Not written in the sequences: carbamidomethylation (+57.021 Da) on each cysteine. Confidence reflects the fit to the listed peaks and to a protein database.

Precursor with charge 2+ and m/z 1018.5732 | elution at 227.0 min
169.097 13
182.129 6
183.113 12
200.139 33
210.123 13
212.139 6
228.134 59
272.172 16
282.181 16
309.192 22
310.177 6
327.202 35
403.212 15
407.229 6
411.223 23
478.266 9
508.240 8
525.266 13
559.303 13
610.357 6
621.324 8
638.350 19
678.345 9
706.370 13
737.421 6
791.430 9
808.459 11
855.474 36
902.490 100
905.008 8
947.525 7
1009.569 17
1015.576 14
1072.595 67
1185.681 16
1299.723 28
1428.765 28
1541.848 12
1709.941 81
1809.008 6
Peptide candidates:
- QVVPALENLGLPVFGVMPR: confident, 99%
Molecular formula: C94H154N24O24S
Calculated monoisotopic mass: 2035.1289 Da
Error: +1.5 ppm
Explained intensity: 91%
Backbone bonds with an ion: 13 of 18
Residues whose order the peaks leave open: Q1-V2, P4-A5, P12-V13, G15-V16, P18-R19
Fragment assignments:
- y2, 272.17
- y3, 403.21
- y5, 559.30
- y6, 706.37
- y8, 902.49
- y9, 1015.58
- y10, 1072.60
- y11, 1185.68
- y12, 1299.72
- y13, 1428.77
- y14, 1541.85
- y16, 1709.94
- y16++, 855.47
- y17, 1809.01
- y17++, 905.01
- b2, 228.13
- b3, 327.20
- b7, 737.42
- b2-H2O, 210.12
- b3-H2O, 309.19
- b3-NH3, 310.18
- b4-NH3, 407.23
- b5-NH3, 478.27
- b9-NH3, 947.53
- a2, 200.14
- parent-H2O++, 1009.57
- internal PA, 169.10
- internal PAL, 282.18
- internal PALE, 411.22
- internal PALEN, 525.27
- internal PALENL, 638.35

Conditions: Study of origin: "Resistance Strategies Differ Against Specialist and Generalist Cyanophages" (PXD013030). The sample: organism: Synechococcus; treatment: cyanophage infection. Protein cleavage by trypsin. Instrument = Q Exactive; fragmentation = HCD.